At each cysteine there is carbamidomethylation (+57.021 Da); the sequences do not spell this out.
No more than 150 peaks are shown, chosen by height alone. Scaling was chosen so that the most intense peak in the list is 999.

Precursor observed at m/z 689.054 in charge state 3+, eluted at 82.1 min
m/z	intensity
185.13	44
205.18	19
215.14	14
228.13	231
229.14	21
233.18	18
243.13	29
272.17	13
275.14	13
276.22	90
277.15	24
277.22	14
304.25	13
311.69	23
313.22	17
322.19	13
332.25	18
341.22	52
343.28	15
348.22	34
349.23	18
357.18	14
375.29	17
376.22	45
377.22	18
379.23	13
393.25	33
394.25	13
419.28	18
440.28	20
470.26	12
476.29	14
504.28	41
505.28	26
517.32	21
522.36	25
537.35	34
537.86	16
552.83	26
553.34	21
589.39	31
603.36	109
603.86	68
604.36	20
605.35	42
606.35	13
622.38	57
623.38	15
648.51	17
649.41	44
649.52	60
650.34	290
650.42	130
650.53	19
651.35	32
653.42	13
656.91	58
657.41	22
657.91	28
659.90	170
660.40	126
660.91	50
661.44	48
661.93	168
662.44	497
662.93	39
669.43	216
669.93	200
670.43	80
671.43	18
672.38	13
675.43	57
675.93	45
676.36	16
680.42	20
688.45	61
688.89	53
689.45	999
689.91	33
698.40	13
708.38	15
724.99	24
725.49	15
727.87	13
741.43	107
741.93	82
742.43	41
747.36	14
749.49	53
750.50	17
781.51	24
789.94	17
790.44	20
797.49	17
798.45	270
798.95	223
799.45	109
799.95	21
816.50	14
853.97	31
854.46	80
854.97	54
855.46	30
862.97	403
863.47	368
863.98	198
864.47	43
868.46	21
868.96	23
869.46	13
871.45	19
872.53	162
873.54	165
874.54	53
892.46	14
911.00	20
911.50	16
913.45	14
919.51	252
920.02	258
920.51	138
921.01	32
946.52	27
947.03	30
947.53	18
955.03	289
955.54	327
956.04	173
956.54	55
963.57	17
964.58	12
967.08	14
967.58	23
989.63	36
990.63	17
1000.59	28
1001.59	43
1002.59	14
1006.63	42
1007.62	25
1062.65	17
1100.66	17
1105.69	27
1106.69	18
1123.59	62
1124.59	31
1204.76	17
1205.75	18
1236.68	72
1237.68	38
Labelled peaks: 185.13: internal-AL, 215.14: internal-IT, 228.13: b2, 229.14: b2 isotope, 243.13: internal-LE, 272.17: y2, 277.15: internal-YI, 311.69: y5^2+, 313.22: a3, 341.22: b3, 357.18: internal-LEN, 470.26: b4, 552.83: y10^2+, 553.34: y10^2+ isotope, 603.36: y11^2+, 603.86: y11^2+ isotope, 604.36: y11^2+ 2nd isotope, 605.35: y5-17, 606.35: y5-17 isotope, 622.38: y5, 623.38: y5 isotope, 659.90: y12^2+, 660.40: y12^2+ isotope, 660.91: y12^2+ 2nd isotope, 741.43: y13^2+, 741.93: y13^2+ isotope, 742.43: y13^2+ 2nd isotope, 789.94: y14-17^2+, 790.44: y14-17^2+ isotope, 798.45: y14^2+, 798.95: y14^2+ isotope, 799.45: y14^2+ 2nd isotope, 799.95: y14^2+ 3rd isotope, 853.97: y15-18^2+, 854.46: y15-17^2+, 854.97: y15-17^2+ isotope, 855.46: y15-17^2+ 2nd isotope, 862.97: y15^2+, 863.47: y15^2+ isotope, 863.98: y15^2+ 2nd isotope, 864.47: y15^2+ 3rd isotope, 911.00: y16-17^2+, 911.50: y16-17^2+ isotope, 919.51: y16^2+, 920.02: y16^2+ isotope, 920.51: y16^2+ 2nd isotope, 921.01: y16^2+ 3rd isotope, 946.52: y17-17^2+, 947.03: y17-17^2+ isotope, 947.53: y17-17^2+ 2nd isotope, 955.03: y17^2+, 955.54: y17^2+ isotope, 956.04: y17^2+ 2nd isotope, 956.54: y17^2+ 3rd isotope
Call: (carb)-LALENYITALQAVPPRPR 0.99
Elemental formula: C93H153N27O26; Share of listed intensity explained: 49%; Protein: Amyloid-beta precursor protein (APP, P05067); Protein's organism: Homo sapiens; Precursor neutral mass: 2064.140 Da; Stretches of unproven order: A9-V13, P14-R16, P17-R18

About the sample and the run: Sample source (organism): Homo sapiens. Protease used: trypsin. The peptide ions were fragmented by HCD.